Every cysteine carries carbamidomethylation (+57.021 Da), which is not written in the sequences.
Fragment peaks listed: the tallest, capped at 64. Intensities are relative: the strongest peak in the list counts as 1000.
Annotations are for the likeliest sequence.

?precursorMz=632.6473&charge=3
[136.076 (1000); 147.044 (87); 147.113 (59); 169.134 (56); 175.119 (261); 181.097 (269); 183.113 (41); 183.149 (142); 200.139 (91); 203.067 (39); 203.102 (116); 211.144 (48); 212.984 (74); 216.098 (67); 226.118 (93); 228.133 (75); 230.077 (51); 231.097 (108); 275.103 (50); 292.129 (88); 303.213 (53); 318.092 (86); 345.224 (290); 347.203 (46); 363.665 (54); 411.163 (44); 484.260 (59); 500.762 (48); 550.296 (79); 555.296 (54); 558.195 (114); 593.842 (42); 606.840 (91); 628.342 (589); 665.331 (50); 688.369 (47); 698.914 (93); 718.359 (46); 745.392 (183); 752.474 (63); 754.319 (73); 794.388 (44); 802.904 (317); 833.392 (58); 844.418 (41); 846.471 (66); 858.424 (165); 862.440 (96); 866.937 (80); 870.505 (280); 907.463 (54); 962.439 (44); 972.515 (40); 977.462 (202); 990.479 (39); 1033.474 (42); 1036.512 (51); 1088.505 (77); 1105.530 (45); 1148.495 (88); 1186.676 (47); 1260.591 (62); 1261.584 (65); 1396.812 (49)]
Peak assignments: imm. Y 136.076 | y6 628.342 | y14^2 802.904 | y3 345.224 | y1 175.119 | y13^2 745.392 | y15-NH3^2 858.424 | y11^2 606.840 | b2 292.129 | y15^2 866.937 | y10^2 550.296 | DN internal 230.077 | b2-NH3 275.103 | y9^2 500.762 | y12^2 688.369 | y14-NH3^2 794.388 | y8 844.418
Likeliest peptide: YQDNYIVRTDPADVAR [99%]
Mods: none; Elemental formula: C82H126N24O28; Calculated monoisotopic mass: 1894.9173 Da; Matched intensity: 48%; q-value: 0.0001; Neutral mass: 1894.920 Da

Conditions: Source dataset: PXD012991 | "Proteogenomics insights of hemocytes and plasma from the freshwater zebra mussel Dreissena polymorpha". Taxonomy: Dreissena polymorpha. The protein sample was treated with trypsin for digestion. Note that the instrument was Q Exactive.